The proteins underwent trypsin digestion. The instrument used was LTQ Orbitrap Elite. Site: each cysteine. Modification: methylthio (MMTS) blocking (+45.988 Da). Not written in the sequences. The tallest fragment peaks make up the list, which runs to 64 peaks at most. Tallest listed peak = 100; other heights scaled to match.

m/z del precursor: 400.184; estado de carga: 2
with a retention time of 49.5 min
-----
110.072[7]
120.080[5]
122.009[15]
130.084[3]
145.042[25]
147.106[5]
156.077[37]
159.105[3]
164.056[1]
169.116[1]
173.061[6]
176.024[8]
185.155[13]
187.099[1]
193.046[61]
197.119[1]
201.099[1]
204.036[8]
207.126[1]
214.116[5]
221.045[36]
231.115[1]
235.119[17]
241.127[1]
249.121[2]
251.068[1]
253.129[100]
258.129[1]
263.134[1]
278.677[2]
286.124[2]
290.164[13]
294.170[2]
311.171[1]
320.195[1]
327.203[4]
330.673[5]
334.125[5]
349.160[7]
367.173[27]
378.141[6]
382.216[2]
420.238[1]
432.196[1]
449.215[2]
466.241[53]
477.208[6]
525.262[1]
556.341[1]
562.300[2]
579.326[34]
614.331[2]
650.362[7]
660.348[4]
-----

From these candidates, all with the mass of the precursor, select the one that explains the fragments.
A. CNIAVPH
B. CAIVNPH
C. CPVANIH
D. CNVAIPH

Chosen: B (CAIVNPH). Count the b and y ions that match: 3 for A, 8 for B, 2 for C and 3 for D.

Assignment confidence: secure, 99%
Ion assignments:
- 156.077: y1
- 253.129: y2
- 367.173: y3
- 466.241: y4
- 579.326: y5
- 290.164: y5++
- 650.362: y6
- 334.125: b3
- 235.119: y2-H2O
- 349.160: y3-H2O
- 449.215: y4-NH3
- 562.300: y5-NH3
- 122.009: a1
- 193.046: a2
- 311.171: internal VNP
- 327.203: internal IVN
- 110.072: imm(H)